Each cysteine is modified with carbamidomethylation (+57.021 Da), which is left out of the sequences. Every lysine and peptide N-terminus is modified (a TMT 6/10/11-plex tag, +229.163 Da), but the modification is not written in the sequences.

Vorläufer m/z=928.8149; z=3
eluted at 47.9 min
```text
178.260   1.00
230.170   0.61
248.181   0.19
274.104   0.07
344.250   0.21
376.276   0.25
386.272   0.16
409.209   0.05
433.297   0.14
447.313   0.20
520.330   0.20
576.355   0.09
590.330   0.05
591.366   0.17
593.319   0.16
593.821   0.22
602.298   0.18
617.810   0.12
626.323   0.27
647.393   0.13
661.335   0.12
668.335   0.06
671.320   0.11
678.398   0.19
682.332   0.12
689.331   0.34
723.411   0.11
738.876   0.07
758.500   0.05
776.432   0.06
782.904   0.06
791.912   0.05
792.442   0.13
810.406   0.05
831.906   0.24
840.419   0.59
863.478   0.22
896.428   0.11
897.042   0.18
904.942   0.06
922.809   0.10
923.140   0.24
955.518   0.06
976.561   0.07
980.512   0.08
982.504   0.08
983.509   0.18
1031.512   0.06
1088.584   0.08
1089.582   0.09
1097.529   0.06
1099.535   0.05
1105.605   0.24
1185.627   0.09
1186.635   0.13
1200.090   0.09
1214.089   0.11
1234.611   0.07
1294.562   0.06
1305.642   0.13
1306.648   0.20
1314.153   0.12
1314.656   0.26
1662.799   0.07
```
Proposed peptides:
1. RHAEQERDELADEIANSASGK (prob. 99%)
Theoretical neutral mass: 2783.4204 Da
Cleavages seen: 14 of 20
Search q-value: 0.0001
Protein: Myosin-10 (Myh10, A0A8C2MF92)
Location: 1735-1755
Species: Cricetulus griseus
Observed mass: 2783.423 Da
Order not shown by the fragments: H2-E4, Q5-E6, R7-D8, E9-A11
Annotated peaks: cleaved tag at 230.170, y1 at 376.276, b1 at 386.272, y2 at 433.297, y3 at 520.330, b3-18 at 576.355, y4 at 591.366, b8-17^2+ at 617.810, b8^2+ at 626.323, y5 at 678.398, b9-17^2+ at 682.332, b4 at 723.411, b10-17^2+ at 738.876, b11^2+ at 782.904, y6 at 792.442, b12-17^2+ at 831.906, b12^2+ at 840.419, y7 at 863.478, b13-17^2+ at 896.428, b13^2+ at 904.942, prec-18^3+ at 922.809, prec-17^3+ at 923.140, y8 at 976.561, b6 at 980.512, y17^2+ at 1031.512, y9-17 at 1088.584, y9-17 isotope at 1089.582, b17^2+ at 1097.529, y9 at 1105.605, y20^2+ at 1200.090, b8-17 at 1234.611, b12-17 at 1662.799

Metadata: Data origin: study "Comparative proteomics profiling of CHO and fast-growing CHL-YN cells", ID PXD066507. Organism of origin: Cricetulus griseus. Sample conditions: tmt channels: CHO-K1-IgG cells, CHL-YN-IgG cells, lung tissue (triplicates); fraction: 24. For digestion, trypsin was used. Fragment spectra were generated by HCD and measured on Orbitrap Fusion Lumos.